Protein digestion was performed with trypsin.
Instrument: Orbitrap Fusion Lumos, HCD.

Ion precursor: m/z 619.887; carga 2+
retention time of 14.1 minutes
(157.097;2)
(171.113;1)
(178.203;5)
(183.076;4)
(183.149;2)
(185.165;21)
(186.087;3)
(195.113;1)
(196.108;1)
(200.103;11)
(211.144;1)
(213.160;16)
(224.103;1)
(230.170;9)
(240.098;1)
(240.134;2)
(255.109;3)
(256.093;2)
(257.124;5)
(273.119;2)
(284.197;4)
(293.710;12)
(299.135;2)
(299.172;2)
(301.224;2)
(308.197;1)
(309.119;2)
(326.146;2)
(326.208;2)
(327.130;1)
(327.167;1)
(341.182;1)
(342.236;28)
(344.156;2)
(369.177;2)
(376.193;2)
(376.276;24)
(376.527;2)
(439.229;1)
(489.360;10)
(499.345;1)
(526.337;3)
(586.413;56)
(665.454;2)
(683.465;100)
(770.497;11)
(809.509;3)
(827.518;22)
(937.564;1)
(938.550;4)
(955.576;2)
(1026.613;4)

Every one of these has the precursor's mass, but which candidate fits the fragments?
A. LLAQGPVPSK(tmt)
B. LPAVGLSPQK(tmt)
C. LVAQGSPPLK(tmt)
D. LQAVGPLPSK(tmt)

(C)

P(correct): 99%
Fragment matches: int VA (171.113); int PL-CO (183.149); a2 (185.165); int QG (186.087); int PP (195.113); int AQ (200.103); int PL (211.144); b2 (213.160); whole tag (230.170); int QGS-H2O (255.109); int AQG (257.124); int QGS (273.119); b3 (284.197); int VAQ (299.172); int PPL (308.197); int AQGS (344.156); y1 (376.276); y2 (489.360); y3 (586.413); y4-H2O (665.454); y4 (683.465); y5 (770.497); y6-H2O (809.509); y6 (827.518); y7-H2O (937.564); y7-NH3 (938.550); y7 (955.576); y8 (1026.613)